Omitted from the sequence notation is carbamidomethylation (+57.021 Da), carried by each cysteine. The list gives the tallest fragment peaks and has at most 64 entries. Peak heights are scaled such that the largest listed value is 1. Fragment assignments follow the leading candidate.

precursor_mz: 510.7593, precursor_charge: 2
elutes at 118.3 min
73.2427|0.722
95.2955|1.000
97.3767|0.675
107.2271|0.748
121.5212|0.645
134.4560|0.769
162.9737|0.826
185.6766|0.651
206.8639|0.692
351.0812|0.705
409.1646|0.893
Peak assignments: 409.1646 b4
Peptide: YSSALNTHK (60%)
Measured neutral mass: 1019.504 Da

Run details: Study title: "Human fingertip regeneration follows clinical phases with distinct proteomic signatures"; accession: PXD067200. The sample under study is from Homo sapiens. Recorded for this sample: material: wound fluid; clinical group: fingertip amputation wound; treatment: silicone finger cap. Digested with trypsin. Instrument for these spectra: Q Exactive HF.